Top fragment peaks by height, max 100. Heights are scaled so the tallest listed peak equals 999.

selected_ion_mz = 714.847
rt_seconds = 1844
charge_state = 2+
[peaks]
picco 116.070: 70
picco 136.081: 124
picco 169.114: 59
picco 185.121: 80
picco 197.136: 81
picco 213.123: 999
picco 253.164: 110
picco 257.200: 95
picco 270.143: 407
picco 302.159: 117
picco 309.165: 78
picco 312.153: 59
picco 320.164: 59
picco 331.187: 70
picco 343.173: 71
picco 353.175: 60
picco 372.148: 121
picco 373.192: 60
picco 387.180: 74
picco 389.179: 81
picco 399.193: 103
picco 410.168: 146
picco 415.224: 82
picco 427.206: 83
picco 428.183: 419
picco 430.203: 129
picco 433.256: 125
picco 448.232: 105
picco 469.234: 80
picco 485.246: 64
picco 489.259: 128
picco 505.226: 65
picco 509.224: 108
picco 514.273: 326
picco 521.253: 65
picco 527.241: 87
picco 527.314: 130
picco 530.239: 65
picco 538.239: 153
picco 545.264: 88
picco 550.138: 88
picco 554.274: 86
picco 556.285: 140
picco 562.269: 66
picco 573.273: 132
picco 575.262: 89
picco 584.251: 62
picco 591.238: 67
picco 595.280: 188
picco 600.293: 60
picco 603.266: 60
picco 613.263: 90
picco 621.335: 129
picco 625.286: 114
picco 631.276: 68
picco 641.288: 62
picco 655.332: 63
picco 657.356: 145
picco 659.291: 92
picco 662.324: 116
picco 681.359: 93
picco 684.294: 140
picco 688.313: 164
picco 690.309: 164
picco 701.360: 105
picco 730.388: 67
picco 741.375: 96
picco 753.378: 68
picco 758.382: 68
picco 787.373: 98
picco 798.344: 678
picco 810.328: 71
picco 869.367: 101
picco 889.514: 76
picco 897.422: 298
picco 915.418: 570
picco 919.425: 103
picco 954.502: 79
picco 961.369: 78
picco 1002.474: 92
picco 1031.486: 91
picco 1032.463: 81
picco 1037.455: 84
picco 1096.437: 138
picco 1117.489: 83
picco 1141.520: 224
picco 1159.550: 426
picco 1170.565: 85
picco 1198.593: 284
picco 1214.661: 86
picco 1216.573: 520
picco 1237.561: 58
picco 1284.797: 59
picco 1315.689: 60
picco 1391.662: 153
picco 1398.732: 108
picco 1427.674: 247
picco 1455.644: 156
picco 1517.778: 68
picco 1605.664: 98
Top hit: QPYPSGADVPFGPP
Confidence: high
PTMs: none | Elemental formula: C67H93N15O20 | Calculated mass: 1427.6721 Da | Matched intensity: 38% | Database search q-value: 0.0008 | From protein: NPC intracellular cholesterol transporter 1 (NPC1, O15118) | Residues: 421-434 | Taxon: Homo sapiens
What each peak is: 116.070 y1, 213.123 y2, 270.143 y3, 514.273 y5, 389.179 b3, 573.273 b5, 915.418 b9, 1159.550 b11, 1216.573 b12, 372.148 b3-17, 613.263 b6-17, 684.294 b7-17, 798.344 b8-18, 897.422 b9-18, 1141.520 b11-18, 312.153 int DVP, 527.241 int PSGADV

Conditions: The specimen is from Homo sapiens. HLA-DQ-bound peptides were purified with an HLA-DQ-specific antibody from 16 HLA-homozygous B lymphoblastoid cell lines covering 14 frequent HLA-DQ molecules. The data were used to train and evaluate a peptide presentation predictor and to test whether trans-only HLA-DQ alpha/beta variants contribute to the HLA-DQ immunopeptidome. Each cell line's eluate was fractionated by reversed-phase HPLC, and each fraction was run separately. Recorded for this sample: run type: fraction series; strain: IHW09043; material: HLA-homozygous B lymphoblastoid cells; medium: RPMI with 15% fetal bovine serum and sodium pyruvate; extract: HLA-DQ-bound peptides (SPVL3 antibody affinity eluate); fraction: RP-HPLC fraction 22. The experiment did not involve protease digestion of the sample. The experiment used TripleTOF 5600 as its mass spectrometer.